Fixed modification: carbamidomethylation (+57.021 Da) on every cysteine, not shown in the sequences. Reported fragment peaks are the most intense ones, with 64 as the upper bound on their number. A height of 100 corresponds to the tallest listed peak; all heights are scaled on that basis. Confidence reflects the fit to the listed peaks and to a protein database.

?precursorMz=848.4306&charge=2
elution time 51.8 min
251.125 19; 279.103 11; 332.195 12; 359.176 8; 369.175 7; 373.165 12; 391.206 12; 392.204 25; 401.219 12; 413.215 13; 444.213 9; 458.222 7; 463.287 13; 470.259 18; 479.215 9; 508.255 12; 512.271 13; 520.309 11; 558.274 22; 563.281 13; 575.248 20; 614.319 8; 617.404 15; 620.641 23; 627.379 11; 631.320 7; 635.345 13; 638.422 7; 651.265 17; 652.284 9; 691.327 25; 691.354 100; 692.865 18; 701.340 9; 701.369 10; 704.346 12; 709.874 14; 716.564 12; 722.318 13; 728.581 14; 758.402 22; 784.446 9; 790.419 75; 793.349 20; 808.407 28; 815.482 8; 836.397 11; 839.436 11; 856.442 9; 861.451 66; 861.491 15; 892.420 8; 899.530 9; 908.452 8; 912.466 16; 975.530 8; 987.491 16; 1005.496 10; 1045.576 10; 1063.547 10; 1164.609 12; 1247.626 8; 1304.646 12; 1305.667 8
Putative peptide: MFLGSDALAVGPFTNR
Chance of being right: 90%
Alternative assignments: none found
Modified residues: none
Theoretical neutral mass: 1694.8450 Da
Precursor error: +1.0 ppm
Share of listed intensity explained: 37%
Bonds covered: 7 of 15
Termini: one end was not made by the enzyme
What each peak is:
251.125: a2
392.204: b3
401.219: internal VGPF
691.354: y6
722.318: b7
790.419: y7
839.436: precursor-18^2
861.451: y8
987.491: b10-18
1005.496: b10
1045.576: y10
1247.626: y12
1304.646: y13

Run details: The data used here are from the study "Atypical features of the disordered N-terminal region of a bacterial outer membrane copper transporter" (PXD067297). The sample material stems from Caulobacter vibrioides NA1000. Experimental condition: strain: NA1000; medium: PYE. Protease used: trypsin. The instrument in this experiment was timsTOF Pro.